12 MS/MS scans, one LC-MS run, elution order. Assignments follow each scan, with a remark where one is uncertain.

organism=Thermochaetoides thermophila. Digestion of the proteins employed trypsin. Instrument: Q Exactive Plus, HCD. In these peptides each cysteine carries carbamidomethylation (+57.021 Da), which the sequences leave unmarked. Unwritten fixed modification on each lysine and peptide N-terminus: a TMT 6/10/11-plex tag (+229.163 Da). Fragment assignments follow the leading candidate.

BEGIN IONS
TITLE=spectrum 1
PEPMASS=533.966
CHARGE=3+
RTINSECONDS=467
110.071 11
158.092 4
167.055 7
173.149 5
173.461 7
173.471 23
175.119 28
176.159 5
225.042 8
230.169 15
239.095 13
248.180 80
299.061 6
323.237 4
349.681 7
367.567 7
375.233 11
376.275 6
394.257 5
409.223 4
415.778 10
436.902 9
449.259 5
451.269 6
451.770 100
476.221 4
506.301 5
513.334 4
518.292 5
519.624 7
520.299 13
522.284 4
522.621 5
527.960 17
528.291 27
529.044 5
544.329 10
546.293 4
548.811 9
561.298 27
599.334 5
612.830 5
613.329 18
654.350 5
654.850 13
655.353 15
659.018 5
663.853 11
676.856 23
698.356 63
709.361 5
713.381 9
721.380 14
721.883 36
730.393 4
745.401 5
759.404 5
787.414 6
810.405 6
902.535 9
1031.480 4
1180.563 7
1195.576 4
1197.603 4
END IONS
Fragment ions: -
Top candidate: unknown

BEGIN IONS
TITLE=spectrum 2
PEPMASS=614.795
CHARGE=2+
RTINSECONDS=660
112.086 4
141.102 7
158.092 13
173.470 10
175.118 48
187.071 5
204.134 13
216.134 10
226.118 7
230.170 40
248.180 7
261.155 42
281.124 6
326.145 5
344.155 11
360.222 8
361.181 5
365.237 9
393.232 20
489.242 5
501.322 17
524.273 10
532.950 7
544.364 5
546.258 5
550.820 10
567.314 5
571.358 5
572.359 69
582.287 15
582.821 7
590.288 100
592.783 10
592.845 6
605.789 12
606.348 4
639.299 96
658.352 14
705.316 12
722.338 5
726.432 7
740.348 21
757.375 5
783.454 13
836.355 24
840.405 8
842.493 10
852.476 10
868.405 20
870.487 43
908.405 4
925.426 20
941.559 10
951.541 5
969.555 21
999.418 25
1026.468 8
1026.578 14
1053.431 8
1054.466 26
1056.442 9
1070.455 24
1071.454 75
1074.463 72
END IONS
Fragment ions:
112.086,immonium R-NH3
158.092,y1-NH3
175.118,y1
230.170,tag ion
344.155,y3-NH3
361.181,y3
365.237,a1
393.232,b1
489.242,y4
524.273,b2
590.288,y5
605.789,prec-H2O++
639.299,b3
705.316,y6
722.338,b4-H2O
740.348,b4
836.355,y7
840.405,a5
868.405,b5
908.405,b6-NH3
925.426,b6
1026.468,a7
1054.466,b7
Top candidate: YMDTQGER - near certain, 99%

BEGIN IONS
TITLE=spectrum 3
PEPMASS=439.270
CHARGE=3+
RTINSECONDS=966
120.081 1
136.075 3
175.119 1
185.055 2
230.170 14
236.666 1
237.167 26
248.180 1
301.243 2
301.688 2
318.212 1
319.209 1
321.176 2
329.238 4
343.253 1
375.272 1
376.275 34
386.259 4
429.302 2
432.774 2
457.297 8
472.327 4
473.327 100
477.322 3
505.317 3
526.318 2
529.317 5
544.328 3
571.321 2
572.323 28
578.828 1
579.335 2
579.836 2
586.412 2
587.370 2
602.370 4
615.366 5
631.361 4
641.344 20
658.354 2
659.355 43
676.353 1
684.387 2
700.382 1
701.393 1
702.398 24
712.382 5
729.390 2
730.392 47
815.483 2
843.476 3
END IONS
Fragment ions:
230.170,tag ion
237.167,y2++
301.243,a1
329.238,b1
376.275,y1
386.259,b2
429.302,a3
457.297,b3
473.327,y2
544.328,a4
572.323,b4
586.412,y3
631.361,a5
641.344,b5-H2O
659.355,b5
702.398,a6
712.382,b6-H2O
730.392,b6
815.483,a7
843.476,b7
Top candidate: VGADSALPK - near certain, 99%

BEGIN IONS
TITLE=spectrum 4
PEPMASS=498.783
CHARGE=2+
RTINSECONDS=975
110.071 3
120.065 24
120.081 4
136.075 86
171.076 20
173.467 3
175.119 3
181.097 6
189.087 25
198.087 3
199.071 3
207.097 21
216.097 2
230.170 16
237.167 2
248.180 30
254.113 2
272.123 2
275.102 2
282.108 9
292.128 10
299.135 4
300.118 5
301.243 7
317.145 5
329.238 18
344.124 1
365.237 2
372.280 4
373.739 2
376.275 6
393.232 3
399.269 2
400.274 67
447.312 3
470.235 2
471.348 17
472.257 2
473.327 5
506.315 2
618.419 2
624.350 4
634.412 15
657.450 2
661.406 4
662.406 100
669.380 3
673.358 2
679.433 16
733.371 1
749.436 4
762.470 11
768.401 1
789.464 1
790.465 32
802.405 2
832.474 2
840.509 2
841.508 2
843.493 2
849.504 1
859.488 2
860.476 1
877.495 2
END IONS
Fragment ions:
120.065,y1
136.075,immonium Y
189.087,y2-H2O
198.087,QS-H2O internal
207.097,y2
216.097,QS internal
230.170,tag ion
292.128,YQ internal
301.243,a1
317.145,y3-H2O
329.238,b1
372.280,a2
400.274,b2
471.348,a3
634.412,a4
662.406,b4
762.470,a5
790.465,b5
849.504,a6
859.488,b6-H2O
860.476,b6-NH3
877.495,b6
Top candidate: VAVYQST - toss-up, 55% or none of these - toss-up, 45%

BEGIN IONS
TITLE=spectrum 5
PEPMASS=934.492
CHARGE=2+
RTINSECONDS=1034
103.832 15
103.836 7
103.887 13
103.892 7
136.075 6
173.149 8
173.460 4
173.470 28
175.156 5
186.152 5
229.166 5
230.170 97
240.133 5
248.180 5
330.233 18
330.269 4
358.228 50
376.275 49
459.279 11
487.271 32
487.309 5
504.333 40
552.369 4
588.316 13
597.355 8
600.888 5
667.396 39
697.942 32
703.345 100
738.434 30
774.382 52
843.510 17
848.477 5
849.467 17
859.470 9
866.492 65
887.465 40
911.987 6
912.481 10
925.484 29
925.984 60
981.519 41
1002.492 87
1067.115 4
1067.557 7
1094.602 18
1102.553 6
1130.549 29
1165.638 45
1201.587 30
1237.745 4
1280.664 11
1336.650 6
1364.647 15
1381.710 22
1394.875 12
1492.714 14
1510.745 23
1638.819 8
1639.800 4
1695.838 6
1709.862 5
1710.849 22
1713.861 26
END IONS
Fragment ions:
136.075,immonium Y
230.170,tag ion
330.233,a1
358.228,b1
376.275,y1
459.279,a2
487.271,b2
487.309,y2-NH3
504.333,y2
588.316,b3
667.396,y3
703.345,b4
738.434,y4
774.382,b5
849.467,y5-NH3
859.470,a6
866.492,y5
887.465,b6
925.484,prec-H2O++
925.984,prec-NH3++
981.519,y6
1002.492,b7
1094.602,y7
1102.553,a8
1130.549,b8
1165.638,y8
1201.587,b9
1280.664,y9
1336.650,a10
1364.647,b10
1381.710,y10
1492.714,b11
1510.745,y11
Top candidate: QETDAIDQAYQK - near certain, 99%

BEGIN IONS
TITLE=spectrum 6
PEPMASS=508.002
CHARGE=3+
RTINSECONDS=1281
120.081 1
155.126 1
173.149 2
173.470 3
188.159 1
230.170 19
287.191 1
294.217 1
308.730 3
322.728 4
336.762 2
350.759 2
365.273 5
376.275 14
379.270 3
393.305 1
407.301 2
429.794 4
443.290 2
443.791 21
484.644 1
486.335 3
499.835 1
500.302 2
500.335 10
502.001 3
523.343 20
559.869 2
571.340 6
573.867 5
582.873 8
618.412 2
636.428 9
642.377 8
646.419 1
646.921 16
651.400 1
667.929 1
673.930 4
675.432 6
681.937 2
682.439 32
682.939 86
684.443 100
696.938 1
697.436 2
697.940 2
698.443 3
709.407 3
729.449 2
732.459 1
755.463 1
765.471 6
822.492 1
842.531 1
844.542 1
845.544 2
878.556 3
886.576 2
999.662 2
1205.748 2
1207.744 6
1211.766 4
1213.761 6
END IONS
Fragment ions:
120.081,immonium F
230.170,tag ion
287.191,b1
322.728,b2++
376.275,y1
379.270,b3++
443.791,b4++
500.335,b5++
502.001,prec-H2O+++
523.343,y2
573.867,b6++
618.412,y6++
636.428,y3
765.471,y4
878.556,y5
886.576,b4
999.662,b5
Top candidate: GKIEIFK - near certain, 99%

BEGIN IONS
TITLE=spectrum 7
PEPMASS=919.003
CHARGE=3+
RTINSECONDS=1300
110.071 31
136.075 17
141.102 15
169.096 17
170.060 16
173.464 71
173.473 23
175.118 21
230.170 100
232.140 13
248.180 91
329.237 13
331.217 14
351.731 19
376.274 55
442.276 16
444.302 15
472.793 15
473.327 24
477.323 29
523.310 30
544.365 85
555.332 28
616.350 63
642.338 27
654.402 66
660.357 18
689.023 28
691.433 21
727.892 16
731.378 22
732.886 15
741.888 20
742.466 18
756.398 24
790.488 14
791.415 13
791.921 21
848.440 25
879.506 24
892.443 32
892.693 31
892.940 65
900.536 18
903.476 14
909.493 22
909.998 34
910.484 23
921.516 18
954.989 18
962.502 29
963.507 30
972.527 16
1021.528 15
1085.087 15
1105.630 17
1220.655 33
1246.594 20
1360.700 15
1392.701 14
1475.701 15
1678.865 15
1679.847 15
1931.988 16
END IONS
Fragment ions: -
Top candidate: no confident match
Several fragments fit a peptide of similar m/z: TIGDDLSDEAITK (2+), giving y1 376.274, b2 444.302, y2 477.323, b4 616.350, b5 731.378, y5 790.488, y8 1105.630, y9 1220.655, b10 1246.594, y11 1392.701

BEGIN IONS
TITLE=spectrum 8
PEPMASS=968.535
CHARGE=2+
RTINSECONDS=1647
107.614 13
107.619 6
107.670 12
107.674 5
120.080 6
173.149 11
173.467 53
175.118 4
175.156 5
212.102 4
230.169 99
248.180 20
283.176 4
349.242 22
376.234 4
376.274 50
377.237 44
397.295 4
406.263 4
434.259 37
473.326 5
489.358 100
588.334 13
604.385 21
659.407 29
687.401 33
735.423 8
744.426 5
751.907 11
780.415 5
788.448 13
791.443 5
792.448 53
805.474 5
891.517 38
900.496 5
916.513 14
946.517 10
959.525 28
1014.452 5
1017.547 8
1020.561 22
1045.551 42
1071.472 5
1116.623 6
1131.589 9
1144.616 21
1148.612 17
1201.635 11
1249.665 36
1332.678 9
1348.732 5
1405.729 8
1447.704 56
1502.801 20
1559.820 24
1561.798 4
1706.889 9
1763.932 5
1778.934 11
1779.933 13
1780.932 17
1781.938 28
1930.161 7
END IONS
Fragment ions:
120.080,immonium F
212.102,GPG internal
230.169,tag ion
349.242,a1
376.274,y1
377.237,b1
406.263,a2
434.259,b2
489.358,y2
588.334,b4
604.385,y3
659.407,a5
687.401,b5
735.423,y4
751.907,y12++
780.415,y13++
788.448,b6
792.448,y5
891.517,y6
916.513,b7
959.525,prec-H2O++
1017.547,a8
1020.561,y7
1045.551,b8
1116.623,a9
1131.589,y8-NH3
1144.616,b9
1148.612,y8
1201.635,b10
1249.665,y9
1332.678,b11
1348.732,y10
1447.704,b12
1502.801,y12
1559.820,y13
Top candidate: FGPGVTQEVGMDLK - near certain, 99%

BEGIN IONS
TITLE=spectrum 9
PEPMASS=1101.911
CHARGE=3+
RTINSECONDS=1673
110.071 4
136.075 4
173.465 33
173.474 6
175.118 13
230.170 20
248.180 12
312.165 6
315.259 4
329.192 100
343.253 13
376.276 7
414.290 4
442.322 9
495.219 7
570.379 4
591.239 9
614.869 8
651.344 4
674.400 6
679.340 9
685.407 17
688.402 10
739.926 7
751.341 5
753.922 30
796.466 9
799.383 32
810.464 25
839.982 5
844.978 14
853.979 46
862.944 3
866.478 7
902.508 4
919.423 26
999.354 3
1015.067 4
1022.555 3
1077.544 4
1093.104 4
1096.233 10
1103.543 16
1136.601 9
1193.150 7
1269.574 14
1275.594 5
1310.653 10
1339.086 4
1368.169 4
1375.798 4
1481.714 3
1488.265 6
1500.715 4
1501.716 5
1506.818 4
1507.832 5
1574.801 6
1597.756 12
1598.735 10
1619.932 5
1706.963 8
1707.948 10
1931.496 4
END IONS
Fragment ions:
136.075,immonium Y
175.118,y1
230.170,tag ion
312.165,y3-NH3
315.259,a1
329.192,y3
343.253,b1
442.322,b2
495.219,PPQGD internal
570.379,b4
591.239,PAGSYD internal
614.869,b8++
685.407,b5
688.402,b9++
751.341,y7
753.922,b10++
799.383,y16++
810.464,b11++
844.978,b12-H2O++
853.979,b12++
902.508,b13++
919.423,y9
1015.067,b15++
1096.233,prec-NH3+++
1103.543,y11
1136.601,b18++
1193.150,b19++
1275.594,y13
1375.798,b9
1488.265,b25++
1500.715,y15
1501.716,y15 isotope
1506.818,b10
1507.832,b10 isotope
1597.756,y16
1619.932,b11
1706.963,b12
Top candidate: LVGADGKEFMLSPPQGDALPAGSYDPGR - very likely, 90%

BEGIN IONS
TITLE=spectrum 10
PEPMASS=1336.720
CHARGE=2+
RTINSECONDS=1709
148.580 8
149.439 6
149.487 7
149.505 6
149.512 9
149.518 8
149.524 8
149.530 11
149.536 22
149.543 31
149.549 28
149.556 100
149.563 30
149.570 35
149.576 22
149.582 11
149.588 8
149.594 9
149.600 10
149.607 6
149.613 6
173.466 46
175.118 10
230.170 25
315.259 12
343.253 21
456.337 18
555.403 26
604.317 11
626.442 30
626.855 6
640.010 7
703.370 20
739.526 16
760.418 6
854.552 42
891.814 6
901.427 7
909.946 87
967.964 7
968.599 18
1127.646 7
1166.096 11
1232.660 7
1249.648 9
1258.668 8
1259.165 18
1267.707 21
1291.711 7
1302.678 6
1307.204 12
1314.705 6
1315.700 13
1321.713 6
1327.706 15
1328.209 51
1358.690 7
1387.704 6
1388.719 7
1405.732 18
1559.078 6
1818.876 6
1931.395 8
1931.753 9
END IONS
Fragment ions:
175.118,y1
230.170,tag ion
315.259,a1
343.253,b1
456.337,b2
555.403,b3
604.317,y5
626.442,b4
703.370,y12++
739.526,b5
760.418,y6
854.552,b6
901.427,y16-NH3++
909.946,y16++
968.599,b7
1267.707,b10
1327.706,prec-H2O++
1328.209,prec-NH3++
1405.732,y12
1818.876,y16
Top candidate: IIVAIDNPSDVCVISSRPFGQR - near certain, 99%

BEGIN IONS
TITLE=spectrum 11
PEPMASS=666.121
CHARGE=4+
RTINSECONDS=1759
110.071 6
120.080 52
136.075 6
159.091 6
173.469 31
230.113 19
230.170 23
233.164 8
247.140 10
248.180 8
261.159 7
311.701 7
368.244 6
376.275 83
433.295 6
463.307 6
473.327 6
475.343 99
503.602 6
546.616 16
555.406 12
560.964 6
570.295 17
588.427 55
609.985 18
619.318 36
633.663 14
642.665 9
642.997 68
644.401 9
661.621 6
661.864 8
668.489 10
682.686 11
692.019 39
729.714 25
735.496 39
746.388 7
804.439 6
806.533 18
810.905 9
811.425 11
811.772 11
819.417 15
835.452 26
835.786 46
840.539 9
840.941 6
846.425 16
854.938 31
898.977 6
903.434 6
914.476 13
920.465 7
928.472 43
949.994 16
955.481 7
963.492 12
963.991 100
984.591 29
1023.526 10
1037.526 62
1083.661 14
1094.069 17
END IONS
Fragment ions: -
Top candidate: no peptide assigned

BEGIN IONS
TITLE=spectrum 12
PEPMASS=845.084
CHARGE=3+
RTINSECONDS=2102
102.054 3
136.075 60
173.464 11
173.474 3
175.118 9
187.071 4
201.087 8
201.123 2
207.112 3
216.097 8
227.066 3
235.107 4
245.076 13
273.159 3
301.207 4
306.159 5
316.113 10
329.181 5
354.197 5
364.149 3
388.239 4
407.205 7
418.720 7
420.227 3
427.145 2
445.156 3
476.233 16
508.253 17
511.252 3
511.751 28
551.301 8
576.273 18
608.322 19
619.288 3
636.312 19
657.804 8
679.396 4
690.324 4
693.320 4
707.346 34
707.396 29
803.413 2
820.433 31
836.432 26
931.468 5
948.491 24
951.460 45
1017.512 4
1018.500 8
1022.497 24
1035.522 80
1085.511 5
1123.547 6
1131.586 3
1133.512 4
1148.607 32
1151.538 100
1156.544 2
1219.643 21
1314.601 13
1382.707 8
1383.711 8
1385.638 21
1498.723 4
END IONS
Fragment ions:
102.054,immonium E
136.075,immonium Y
175.118,y1
187.071,DA internal
201.087,AE internal
201.123,IS internal
207.112,YA-CO internal
216.097,SQ internal
227.066,ED-H2O internal
235.107,YA internal
245.076,ED internal
301.207,b1
306.159,y2
316.113,EDA internal
329.181,ISQ internal
364.149,AEY internal
388.239,b2
407.205,y3
445.156,EDAE internal
508.253,y4
551.301,b3
608.322,b4
619.288,y5-NH3
636.312,y5
679.396,a5
690.324,y6-NH3
707.346,y6
707.396,b5
803.413,y7-NH3
820.433,y7
836.432,b6
931.468,y8-NH3
948.491,y8
951.460,b7
1017.512,y9-H2O
1018.500,y9-NH3
1022.497,b8
1035.522,y9
1123.547,a9
1131.586,y10-NH3
1148.607,y10
1151.538,b9
1219.643,y11
1314.601,b10
1382.707,y12
1383.711,y12 isotope
1385.638,b11
1498.723,b12
Top candidate: ASYGVEDAEYAISQLAQTTMR - near certain, 99%